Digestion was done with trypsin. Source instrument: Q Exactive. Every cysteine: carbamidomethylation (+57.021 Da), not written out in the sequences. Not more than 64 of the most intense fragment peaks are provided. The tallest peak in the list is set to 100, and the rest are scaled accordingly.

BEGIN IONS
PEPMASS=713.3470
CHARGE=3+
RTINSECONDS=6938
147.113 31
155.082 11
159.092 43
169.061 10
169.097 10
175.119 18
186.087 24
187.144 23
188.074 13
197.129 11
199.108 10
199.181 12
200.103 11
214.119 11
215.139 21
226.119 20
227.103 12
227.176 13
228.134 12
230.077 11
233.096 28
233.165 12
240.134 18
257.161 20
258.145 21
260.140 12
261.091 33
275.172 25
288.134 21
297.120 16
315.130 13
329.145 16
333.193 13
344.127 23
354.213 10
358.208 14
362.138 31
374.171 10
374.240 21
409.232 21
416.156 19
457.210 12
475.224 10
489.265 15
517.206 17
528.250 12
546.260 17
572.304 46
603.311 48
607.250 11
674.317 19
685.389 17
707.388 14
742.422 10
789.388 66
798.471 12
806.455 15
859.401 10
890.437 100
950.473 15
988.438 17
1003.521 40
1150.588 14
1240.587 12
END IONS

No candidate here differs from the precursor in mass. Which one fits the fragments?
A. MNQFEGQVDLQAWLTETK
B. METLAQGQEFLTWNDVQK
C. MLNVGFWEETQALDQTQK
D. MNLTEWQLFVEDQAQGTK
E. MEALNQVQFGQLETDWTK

Pick B, METLAQGQEFLTWNDVQK. The counts of b and y ions that match are 1 for A, 16 for B, 3 for C, 2 for D and 2 for E.

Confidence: 99%
Peak identities: 890.437 [y7]; 789.388 [y6]; 603.311 [y5]; 159.092 [imm. W]; 1003.521 [y8]; 261.091 [b2]; 147.113 [y1]; 362.138 [b3]; 233.096 [a2]; 275.172 [y2]; 186.087 [int. QG]; 187.144 [int. TL-CO]; 344.127 [b3-H2O]; 258.145 [y2-NH3]; 215.139 [int. TL]; 288.134 [int. TW]; 374.240 [y3]; 257.161 [y2-H2O]; 416.156 [int. WND]; 674.317 [b6]; 988.438 [b9]; 546.260 [b5]; 517.206 [int. TWND]; 297.120 [int. GQE-H2O]; 329.145 [int. NDV]; 489.265 [y4]; 1150.588 [y9]; 315.130 [int. GQE]; 457.210 [b4-H2O]; 228.134 [int. VQ]; 260.140 [int. TW-CO]; 528.250 [b5-H2O]; 200.103 [int. AQ]; 230.077 [int. ND]; 197.129 [int. TL-H2O]; 475.224 [b4]; 859.401 [b8]